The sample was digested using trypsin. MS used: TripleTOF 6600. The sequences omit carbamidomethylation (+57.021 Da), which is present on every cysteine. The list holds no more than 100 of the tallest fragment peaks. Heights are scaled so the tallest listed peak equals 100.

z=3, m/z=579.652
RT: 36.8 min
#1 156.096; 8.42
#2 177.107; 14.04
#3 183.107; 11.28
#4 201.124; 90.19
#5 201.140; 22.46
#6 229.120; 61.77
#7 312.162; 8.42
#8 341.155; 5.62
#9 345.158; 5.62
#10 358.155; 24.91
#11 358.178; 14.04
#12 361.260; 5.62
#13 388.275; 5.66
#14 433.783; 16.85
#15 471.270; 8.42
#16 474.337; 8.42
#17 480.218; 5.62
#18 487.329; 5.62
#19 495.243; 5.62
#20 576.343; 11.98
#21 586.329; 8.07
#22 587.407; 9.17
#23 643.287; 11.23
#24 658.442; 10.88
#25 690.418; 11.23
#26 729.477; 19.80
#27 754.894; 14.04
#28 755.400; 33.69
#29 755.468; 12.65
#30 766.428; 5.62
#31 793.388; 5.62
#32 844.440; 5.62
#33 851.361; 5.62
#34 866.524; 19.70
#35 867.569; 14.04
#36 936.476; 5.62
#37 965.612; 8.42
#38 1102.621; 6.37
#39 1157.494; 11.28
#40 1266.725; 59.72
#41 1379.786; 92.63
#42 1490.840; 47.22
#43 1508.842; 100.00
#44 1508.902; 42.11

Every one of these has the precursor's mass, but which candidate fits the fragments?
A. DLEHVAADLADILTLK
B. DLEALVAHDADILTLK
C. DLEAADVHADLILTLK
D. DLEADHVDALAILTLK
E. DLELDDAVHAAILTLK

Answer E: DLELDDAVHAAILTLK.

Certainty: 0.99
Peaks accounted for: y4 (474.337) | y5 +I (587.407) | y6 +A (658.442) | y7 +A (729.477) | y8 +H (866.524) | y8^2 (433.783) | y9 +V (965.612) | y11^2 +DA (576.343) | y12 +D (1266.725) | y13 +L (1379.786) | y13^2 (690.418) | y14 +E (1508.842) | y14^2 (754.894) | b2 +DL (229.120) | b3 +E (358.155) | y14-H2O (1490.840) | a2 (201.124)